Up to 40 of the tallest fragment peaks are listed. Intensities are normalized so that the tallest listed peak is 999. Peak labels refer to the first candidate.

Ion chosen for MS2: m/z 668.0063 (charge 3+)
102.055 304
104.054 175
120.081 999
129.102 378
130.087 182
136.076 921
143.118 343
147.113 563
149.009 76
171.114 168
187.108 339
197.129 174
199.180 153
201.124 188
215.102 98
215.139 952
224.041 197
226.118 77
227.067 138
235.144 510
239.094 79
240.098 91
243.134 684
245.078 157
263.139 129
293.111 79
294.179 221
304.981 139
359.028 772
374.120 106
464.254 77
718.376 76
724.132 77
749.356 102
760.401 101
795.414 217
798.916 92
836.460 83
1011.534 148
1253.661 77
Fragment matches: 147.113 -> y1; 294.179 -> y2; 1011.534 -> y8; 1253.661 -> y10; 798.916 -> y13 2+; 243.134 -> b2; 129.102 -> y1-H2O; 130.087 -> y1-NH3; 215.139 -> a2; 227.067 -> int. ED-H2O; 235.144 -> int. YV-CO; 245.078 -> int. ED; 263.139 -> int. YV; 293.111 -> int. EY; 374.120 -> int. EDE; 102.055 -> immonium E; 120.081 -> immonium F; 136.076 -> immonium Y
Candidate sequences:
  LEYVEDEIEKAEFLFK	probable
Precursor error: -0.6 ppm
Bond coverage: 6 of 15
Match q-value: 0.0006
Source protein: Response regulator aspartate phosphatase J (rapJ, O34327)
Position in protein: 129-144
Taxon: Bacillus subtilis
Precursor neutral mass: 2000.997 Da

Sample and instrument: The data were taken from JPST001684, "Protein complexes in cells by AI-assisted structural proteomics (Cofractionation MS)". The sample comes from Bacillus subtilis subsp. subtilis str. 168. Proteolytic enzyme: trypsin. What were the spectra measured on? Q Exactive.